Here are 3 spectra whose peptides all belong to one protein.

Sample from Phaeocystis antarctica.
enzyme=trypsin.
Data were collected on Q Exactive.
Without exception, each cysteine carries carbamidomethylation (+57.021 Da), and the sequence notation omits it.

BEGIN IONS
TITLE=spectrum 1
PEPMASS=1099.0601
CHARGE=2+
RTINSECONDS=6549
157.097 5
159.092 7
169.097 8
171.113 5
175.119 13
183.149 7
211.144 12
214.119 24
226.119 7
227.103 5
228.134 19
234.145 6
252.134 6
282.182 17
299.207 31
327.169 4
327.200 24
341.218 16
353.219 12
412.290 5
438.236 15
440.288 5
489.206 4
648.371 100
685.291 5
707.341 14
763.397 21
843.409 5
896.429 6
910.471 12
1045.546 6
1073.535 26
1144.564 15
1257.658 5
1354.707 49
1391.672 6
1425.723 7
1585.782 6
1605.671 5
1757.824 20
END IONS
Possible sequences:
* VGGLIGDCAPLAYFDPLGFSK (almost certain)
Peak identities: 648.371 [y6] | 1354.707 [y12] | 299.207 [a4] | 1073.535 [y9] | 327.200 [b4] | 214.119 [b3] | 763.397 [y7] | 1757.824 [y16] | 228.134 [GGL internal] | 282.182 [APL internal] | 341.218 [GGLI internal] | 1144.564 [y10] | 438.236 [y4] | 707.341 [PLAYFD internal] | 211.144 [PL internal] | 910.471 [y8] | 353.219 [APLA internal] | 169.097 [AP internal] | 183.149 [PL-28 internal] | 1425.723 [y13] | 1585.782 [y14] | 234.145 [y2] | 440.288 [b5] | 1257.658 [y11] | 843.409 [b9] | 157.097 [b2] | 171.113 [GL internal] | 412.290 [a5]

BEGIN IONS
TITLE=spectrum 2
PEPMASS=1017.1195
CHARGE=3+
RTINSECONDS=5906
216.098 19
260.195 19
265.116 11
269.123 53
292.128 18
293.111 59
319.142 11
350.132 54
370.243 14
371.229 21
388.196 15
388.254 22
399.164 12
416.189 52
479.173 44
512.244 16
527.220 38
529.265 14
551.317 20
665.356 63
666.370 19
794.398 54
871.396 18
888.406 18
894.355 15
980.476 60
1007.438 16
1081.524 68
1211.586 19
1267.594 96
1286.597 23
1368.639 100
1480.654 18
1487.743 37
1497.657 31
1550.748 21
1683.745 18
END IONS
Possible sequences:
* ADYEPGNFLGSSQWETGETWENYQLK (almost certain)
Peak identities: 1368.639 [y11] | 1267.594 [y10] | 1081.524 [y8] | 665.356 [y5] | 980.476 [y7] | 293.111 [YE internal] | 350.132 [b3] | 794.398 [y6] | 269.123 [PGN internal] | 416.189 [PGNF internal] | 479.173 [b4] | 388.254 [y3] | 371.229 [y3-17] | 551.317 [y4] | 260.195 [y2] | 216.098 [SQ internal] | 1683.745 [y13] | 1480.654 [y12-17] | 292.128 [YQ internal] | 1007.438 [b9] | 894.355 [b8] | 370.243 [y3-18] | 265.116 [YE-28 internal]

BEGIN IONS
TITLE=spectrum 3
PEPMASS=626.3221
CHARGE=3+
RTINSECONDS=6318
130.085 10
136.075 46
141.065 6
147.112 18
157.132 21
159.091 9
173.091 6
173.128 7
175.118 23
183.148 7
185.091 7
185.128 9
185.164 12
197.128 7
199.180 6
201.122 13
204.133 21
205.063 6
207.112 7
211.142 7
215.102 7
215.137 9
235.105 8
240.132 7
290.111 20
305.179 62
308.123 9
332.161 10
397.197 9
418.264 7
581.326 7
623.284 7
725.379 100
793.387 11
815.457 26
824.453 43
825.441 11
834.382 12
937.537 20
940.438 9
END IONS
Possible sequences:
* LAM[+15.9949]FGSIGM[+15.9949]LVGSYITGK (almost certain)
Peak identities: 725.379 [y7] | 305.179 [y3] | 136.075 [Y immonium] | 824.453 [y8] | 157.132 [a2] | 204.133 [y2] | 937.537 [y9] | 290.111 [GSY-18 internal] | 147.112 [y1] | 201.122 [y4-17^2] | 793.387 [b8] | 130.085 [y1-17] | 332.161 [b3] | 308.123 [GSY internal] | 185.128 [b2] | 215.137 [IT internal] | 623.284 [b6] | 581.326 [y5] | 418.264 [y4] | 197.128 [IT-18 internal] | 205.063 [GM[+15.9949] internal]

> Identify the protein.
Uncharacterized protein (PANT1444_LOCUS1694, A0A7S0E1K9).

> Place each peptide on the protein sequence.
VGGLIGDCAPLAYFDPLGFSK (31-51), ADYEPGNFLGSSQWETGETWENYQLK (130-155), LAMFGSIGMLVGSYITGK (162-179).

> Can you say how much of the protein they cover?
34% coverage, from 65 of 192 residues.